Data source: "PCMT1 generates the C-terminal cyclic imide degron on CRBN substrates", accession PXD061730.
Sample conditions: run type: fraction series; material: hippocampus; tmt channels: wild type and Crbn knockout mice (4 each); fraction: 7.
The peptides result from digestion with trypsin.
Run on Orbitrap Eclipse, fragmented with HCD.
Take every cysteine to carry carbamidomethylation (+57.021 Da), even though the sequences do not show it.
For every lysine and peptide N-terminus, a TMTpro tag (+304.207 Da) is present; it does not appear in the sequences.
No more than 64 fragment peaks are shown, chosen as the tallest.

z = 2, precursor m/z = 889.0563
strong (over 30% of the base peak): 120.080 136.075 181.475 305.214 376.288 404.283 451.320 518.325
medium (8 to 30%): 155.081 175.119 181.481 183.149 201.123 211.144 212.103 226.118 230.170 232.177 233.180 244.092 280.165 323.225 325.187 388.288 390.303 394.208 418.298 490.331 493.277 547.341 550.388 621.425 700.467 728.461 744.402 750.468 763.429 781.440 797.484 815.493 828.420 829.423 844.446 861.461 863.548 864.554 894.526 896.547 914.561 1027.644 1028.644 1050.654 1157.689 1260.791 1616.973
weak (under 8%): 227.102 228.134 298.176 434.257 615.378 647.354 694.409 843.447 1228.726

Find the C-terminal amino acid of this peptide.
K, that is, lysine.

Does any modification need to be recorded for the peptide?
No reportable modification.

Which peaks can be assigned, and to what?
451.320 y1 +K, 550.388 y2 +V, 621.425 y3 +A, 750.468 y4 +E, 863.548 y5 +L, 404.283 b1 +V, 518.325 b2 +N, 615.378 b3 +P, 728.461 b4 +L, 815.493 b5 +S, 914.561 b6 +V, 1027.644 b7 +L, 797.484 b5-H2O, 896.547 b6-H2O, 376.288 a1, 490.331 a2, 700.467 a4, 280.165 internal PLS-H2O, 298.176 internal PLS, 325.187 internal NPL, 305.214 tag ion, 1028.644 b7+i

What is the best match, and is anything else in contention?
VNPLSVLEAVK
Reliability: confident

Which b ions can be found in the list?
b1, b2, b3, b4, b5, b6 and b7.